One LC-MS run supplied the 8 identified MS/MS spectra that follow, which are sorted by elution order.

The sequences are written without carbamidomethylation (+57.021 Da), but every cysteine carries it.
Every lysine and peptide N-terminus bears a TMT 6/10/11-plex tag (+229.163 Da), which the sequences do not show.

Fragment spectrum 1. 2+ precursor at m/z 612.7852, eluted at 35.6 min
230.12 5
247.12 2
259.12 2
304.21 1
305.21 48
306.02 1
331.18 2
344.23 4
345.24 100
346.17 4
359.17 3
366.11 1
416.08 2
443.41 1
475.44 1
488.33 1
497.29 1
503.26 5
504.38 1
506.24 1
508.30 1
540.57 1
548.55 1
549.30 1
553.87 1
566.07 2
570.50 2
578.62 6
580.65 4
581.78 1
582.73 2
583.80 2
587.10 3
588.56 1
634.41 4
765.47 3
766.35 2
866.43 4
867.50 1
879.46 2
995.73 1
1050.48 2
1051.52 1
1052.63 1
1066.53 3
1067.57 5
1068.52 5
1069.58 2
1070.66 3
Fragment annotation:
359.17 b1
503.26 b3
504.38 b3 M+1
634.41 b4
765.47 b5
766.35 b5 M+1
866.43 y8
867.50 y8 M+1
879.46 b6
1050.48 b8
1051.52 b8 M+1
Suggested sequence: EGSMMNNGR
Est. probability: 0.90

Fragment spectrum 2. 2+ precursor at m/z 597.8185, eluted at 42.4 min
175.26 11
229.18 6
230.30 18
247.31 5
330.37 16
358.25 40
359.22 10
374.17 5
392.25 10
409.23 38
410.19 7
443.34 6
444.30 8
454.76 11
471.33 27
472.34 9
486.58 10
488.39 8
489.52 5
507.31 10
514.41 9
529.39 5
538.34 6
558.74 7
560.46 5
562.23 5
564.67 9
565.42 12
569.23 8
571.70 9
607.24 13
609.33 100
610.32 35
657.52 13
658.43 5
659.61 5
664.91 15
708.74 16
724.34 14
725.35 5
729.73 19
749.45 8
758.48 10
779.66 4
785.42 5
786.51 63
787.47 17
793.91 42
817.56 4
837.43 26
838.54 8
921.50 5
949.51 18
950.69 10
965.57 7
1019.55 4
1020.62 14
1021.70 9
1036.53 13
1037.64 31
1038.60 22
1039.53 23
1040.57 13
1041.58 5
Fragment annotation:
175.26 y1
229.18 y2-NH3
330.37 a1
358.25 b1
359.22 b1 M+1
392.25 y3-NH3
409.23 y3
410.19 y3 M+1
443.34 a2
471.33 b2
472.34 b2 M+1
538.34 y4
569.23 b3-NH3
609.33 y5
610.32 y5 M+1
657.52 b4
658.43 b4 M+1
724.34 y6
725.35 y6 M+1
758.48 a5
786.51 b5
787.47 b5 M+1
837.43 y7
838.54 y7 M+1
921.50 a6
949.51 b6
950.69 b6 M+1
1020.62 b7
1021.70 b7 M+1
Suggested sequence: QLDAEYAR
Est. probability: 0.99

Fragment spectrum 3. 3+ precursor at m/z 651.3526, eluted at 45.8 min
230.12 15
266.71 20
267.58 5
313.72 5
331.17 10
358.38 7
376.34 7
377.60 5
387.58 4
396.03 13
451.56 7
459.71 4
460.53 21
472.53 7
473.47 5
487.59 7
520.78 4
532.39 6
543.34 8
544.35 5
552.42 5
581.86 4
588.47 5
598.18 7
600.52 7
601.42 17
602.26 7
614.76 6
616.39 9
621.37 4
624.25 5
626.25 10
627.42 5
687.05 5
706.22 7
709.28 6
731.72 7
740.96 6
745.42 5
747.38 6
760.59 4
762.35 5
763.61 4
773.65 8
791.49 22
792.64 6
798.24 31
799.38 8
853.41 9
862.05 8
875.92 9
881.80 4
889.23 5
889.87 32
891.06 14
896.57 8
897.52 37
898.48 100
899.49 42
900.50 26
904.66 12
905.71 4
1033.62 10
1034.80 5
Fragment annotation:
266.71 y2(2+)
331.17 y3(2+)
358.38 b1
396.03 y4(2+)
460.53 y5(2+)
532.39 y2
543.34 b3
616.39 a4
626.25 b4-H2O
740.96 y10(2+)
791.49 b5
792.64 b5 M+1
798.24 y11(2+)
889.87 b11(2+)
904.66 b6
905.71 b6 M+1
1033.62 b7
1034.80 b7 M+1
Suggested sequence: QNATFIEEEEKR
Est. probability: 0.99

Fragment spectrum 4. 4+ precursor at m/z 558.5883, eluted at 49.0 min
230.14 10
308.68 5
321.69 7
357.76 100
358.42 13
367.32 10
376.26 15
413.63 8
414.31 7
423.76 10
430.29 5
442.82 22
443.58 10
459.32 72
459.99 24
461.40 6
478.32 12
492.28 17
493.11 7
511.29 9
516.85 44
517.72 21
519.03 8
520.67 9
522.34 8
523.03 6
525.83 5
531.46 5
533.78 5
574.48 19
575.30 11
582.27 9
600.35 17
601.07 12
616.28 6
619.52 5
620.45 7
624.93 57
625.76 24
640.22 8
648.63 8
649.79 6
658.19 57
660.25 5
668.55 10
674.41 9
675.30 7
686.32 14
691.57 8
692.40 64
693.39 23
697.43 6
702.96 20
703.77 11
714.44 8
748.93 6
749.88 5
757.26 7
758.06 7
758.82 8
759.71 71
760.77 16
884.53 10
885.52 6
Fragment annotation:
357.76 b5(2+)
367.32 y2(2+)
376.26 y1
414.31 b6(2+)
442.82 b7(2+)
459.32 y4(2+)
492.28 b8(2+)
511.29 b3-NH3
516.85 y5(2+)
574.48 y6(2+)
582.27 b4-NH3
600.35 b10(2+)
624.93 y7(2+)
658.19 b11(2+)
674.41 y8(2+)
697.43 b5-NH3
702.96 y9(2+)
714.44 b5
759.71 y10(2+)
884.53 b7
885.52 b7 M+1
Suggested sequence: RAAADLGVTDDALKK
Est. probability: 0.99

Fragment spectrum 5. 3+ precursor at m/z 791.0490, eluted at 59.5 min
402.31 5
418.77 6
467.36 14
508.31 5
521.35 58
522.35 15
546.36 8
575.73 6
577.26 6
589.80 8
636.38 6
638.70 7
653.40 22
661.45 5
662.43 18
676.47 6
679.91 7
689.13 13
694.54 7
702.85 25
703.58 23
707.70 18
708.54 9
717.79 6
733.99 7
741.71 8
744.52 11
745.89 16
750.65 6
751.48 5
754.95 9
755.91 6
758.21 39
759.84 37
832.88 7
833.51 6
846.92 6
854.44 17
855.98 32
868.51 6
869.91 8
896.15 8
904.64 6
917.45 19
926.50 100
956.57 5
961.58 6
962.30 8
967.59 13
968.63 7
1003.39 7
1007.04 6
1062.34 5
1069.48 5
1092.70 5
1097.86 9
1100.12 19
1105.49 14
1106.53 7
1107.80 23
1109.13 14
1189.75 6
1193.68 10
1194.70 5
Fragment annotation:
467.36 b6(2+)
521.35 y4
522.35 y4 M+1
546.36 b8(2+)
589.80 b9(2+)
636.38 y5
662.43 b4
702.85 b11(2+)
759.84 b12(2+)
854.44 y7
868.51 b14(2+)
956.57 y17(2+)
961.58 b16(2+)
967.59 y8
968.63 y8 M+1
1007.04 y18(2+)
1193.68 y10
1194.70 y10 M+1
Suggested sequence: ETSDRDASSPELFADAFQR
Est. probability: 0.99

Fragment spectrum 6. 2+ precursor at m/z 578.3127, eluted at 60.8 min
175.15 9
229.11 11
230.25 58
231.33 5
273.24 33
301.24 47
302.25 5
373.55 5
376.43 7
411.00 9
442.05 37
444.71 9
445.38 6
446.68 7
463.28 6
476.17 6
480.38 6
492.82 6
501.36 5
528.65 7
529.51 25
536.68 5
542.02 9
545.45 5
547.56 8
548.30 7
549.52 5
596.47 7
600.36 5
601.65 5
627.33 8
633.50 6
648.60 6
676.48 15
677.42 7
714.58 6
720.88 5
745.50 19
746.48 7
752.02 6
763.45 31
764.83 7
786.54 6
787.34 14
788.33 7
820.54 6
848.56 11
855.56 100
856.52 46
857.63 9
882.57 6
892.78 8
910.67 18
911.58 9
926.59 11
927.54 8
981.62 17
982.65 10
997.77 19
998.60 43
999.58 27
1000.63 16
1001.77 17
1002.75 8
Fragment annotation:
175.15 y1
229.11 y2-NH3
273.24 a1
301.24 b1
376.43 y3-NH3
463.28 y4-NH3
480.38 y4
501.36 a3
529.51 b3
627.33 y5
676.48 b4
677.42 b4 M+1
745.50 b5-H2O
746.48 b5-H2O M+1
763.45 b5
855.56 y7
856.52 y7 M+1
882.57 a6
910.67 b6
911.58 b6 M+1
981.62 b7
982.65 b7 M+1
Suggested sequence: APMFSFAR
Est. probability: 0.99

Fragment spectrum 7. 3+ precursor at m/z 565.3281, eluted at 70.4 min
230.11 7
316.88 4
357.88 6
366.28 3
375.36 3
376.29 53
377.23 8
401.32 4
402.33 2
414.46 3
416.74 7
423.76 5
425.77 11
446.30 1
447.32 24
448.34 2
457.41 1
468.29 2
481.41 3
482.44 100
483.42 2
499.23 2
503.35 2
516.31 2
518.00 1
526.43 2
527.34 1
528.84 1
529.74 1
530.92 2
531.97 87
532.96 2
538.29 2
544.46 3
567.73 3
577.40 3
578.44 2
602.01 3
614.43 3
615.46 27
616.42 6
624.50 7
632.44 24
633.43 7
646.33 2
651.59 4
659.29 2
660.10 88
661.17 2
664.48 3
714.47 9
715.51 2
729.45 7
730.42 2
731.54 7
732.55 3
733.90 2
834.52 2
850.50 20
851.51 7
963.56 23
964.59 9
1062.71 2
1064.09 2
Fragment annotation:
316.88 y4(2+)
366.28 y5(2+)
376.29 y1
377.23 y1 M+1
416.74 b5-H2O(2+)
425.77 b5(2+)
447.32 y2
448.34 y2 M+1
482.44 b6(2+)
531.97 b7(2+)
544.46 y3-NH3
577.40 b3
578.44 b3 M+1
614.43 y4-H2O
615.46 b9-H2O(2+) or y4-NH3
632.44 y4
633.43 y4 M+1
660.10 b10(2+)
664.48 b4
714.47 y5-NH3
715.51 y5-NH3 M+1
731.54 y5
732.55 y5 M+1
850.50 b5
851.51 b5 M+1
963.56 b6
964.59 b6 M+1
Suggested sequence: EAFSWLVANAK
Est. probability: 0.99

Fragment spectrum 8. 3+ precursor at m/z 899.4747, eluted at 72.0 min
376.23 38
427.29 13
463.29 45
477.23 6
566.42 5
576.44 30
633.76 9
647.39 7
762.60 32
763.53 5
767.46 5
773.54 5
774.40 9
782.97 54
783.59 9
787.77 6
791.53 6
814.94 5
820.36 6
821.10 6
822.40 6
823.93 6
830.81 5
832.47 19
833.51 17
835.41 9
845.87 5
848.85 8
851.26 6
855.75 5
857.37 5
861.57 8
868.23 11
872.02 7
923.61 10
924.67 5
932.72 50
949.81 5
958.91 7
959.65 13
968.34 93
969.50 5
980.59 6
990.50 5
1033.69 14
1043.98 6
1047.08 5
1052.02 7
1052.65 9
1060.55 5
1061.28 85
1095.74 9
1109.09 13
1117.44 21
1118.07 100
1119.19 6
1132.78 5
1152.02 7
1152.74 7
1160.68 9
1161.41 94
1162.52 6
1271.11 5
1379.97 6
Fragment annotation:
376.23 y1
463.29 y2
576.44 y3
633.76 b11(2+)
762.60 y4
763.53 y4 M+1
782.97 b14(2+)
832.47 b15(2+)
861.57 b7-H2O
923.61 b17-H2O(2+)
932.72 b17(2+)
968.34 b18(2+)
980.59 b8
1033.69 y7
1052.02 b19-H2O(2+)
1061.28 b19(2+)
1095.74 b9
1117.44 b20(2+)
1132.78 y8
1161.41 b21(2+)
Suggested sequence: STSSSSLTDNGLNAVEAAWLSK
Est. probability: 0.99

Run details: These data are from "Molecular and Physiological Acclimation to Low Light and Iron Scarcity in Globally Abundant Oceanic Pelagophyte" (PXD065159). Source species: Pelagomonas calceolata. Recorded for this sample: strain: CCMP1756; material: cells; medium: Aquil synthetic seawater; mixed conditions: iron replete, deplete and resupply at high and low light, day and night, plus pooled reference; fraction: 10. Proteolysis was carried out with trypsin. Tandem mass spectra were obtained on LTQ Orbitrap Velos by means of CID fragmentation. Fragment tolerance: 0.5 m/z.